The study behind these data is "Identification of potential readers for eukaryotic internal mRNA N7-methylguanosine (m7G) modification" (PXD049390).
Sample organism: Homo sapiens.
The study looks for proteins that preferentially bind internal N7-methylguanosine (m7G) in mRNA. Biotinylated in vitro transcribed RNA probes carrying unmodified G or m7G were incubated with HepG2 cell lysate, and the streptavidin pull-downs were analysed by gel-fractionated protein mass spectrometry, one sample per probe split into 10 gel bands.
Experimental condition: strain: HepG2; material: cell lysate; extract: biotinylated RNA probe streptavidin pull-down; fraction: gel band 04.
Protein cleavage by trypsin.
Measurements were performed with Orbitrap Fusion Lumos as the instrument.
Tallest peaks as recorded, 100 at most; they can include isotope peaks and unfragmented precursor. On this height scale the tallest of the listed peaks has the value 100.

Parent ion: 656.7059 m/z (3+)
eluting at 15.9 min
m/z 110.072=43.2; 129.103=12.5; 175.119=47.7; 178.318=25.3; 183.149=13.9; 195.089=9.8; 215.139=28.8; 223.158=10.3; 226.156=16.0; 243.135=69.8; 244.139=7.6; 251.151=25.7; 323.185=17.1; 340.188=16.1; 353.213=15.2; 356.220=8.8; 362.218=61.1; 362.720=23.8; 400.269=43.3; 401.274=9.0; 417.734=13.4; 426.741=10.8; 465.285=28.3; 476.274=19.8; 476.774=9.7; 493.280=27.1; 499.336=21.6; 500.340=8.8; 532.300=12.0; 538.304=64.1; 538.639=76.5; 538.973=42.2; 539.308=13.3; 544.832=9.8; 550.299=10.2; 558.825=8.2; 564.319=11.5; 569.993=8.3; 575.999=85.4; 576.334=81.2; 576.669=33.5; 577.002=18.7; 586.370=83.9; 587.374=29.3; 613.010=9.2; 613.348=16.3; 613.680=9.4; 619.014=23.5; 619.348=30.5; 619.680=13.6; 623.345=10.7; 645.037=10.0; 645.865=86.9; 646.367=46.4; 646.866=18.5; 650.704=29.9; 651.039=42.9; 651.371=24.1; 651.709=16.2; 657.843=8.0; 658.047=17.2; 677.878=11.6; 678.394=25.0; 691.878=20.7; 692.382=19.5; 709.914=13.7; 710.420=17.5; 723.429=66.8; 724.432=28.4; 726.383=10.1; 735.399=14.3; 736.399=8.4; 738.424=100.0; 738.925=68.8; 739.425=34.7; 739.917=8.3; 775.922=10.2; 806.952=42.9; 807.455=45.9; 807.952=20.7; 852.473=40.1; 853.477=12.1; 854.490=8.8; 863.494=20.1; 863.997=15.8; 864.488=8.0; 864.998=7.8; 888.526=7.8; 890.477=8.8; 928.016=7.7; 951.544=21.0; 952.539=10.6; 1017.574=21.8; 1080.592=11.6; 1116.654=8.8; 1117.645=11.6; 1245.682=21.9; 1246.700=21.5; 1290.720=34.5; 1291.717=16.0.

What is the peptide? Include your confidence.
IELHGKPIEVEHSVPKR
Est. probability: 0.99

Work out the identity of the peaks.
- y13 2+, 738.42
- y11 2+, 645.87
- y15 3+, 576.00
- y5, 586.37
- y15 3+ isotope, 576.33
- y14 3+ isotope, 538.64
- b2, 243.14
- y13 2+ isotope, 738.93
- y6, 723.43
- y14 3+, 538.30
- y6 2+, 362.22
- y1, 175.12
- y11 2+ isotope, 646.37
- y14 2+ isotope, 807.46
- y3, 400.27
- imm. H, 110.07
- p-NH3 3+, 651.04
- y14 2+, 806.95
- y14 3+ 2nd isotope, 538.97
- y7, 852.47
- y13 2+ 2nd isotope, 739.43
- y11, 1290.72
- y15 3+ 2nd isotope, 576.67
- y16 3+ isotope, 619.35
- p-H2O 3+, 650.70
- y5 isotope, 587.37
- a2, 215.14
- y6 isotope, 724.43
- a4, 465.29
- b4, 493.28
- int LH, 251.15
- b6, 678.39
- p-NH3 3+ isotope, 651.37
- y6 2+ isotope, 362.72
- y16 3+, 619.01
- b11, 1245.68
- b9, 1017.57
- y4, 499.34
- y8, 951.54
- b12 2+, 691.88
- y14 2+ 2nd isotope, 807.95
- y15 2+, 863.49
- y8 2+, 476.27
- b12 2+ isotope, 692.38
- y15 3+ 3rd isotope, 577.00
- y11 2+ 2nd isotope, 646.87
- y12 2+ isotope, 710.42
- int HGK, 323.19
- p-NH3 3+ 2nd isotope, 651.71
- int PIE, 340.19
- y11 isotope, 1291.72
- int KP, 226.16
- y15 2+ isotope, 864.00
- y6-H2O 2+, 353.21
- b13 2+, 735.40
- y12 2+, 709.91
- y16 3+ 2nd isotope, 619.68
- y7-H2O 2+, 417.73
- y14 3+ 3rd isotope, 539.31
- y7 isotope, 853.48
- y9, 1080.59
- y7 2+, 426.74
- b11 2+, 623.35
- y8 isotope, 952.54
- int LH-CO, 223.16
- b14-H2O 2+, 775.92
- b5, 550.30
- b13-H2O 2+, 726.38
- int HG, 195.09
- y8 2+ isotope, 476.77
- y3 isotope, 401.27
- b3, 356.22
- y4 isotope, 500.34
- b10, 1116.65
- b10 2+, 558.83
- b8, 888.53
- y16 2+, 928.02
- b2 isotope, 244.14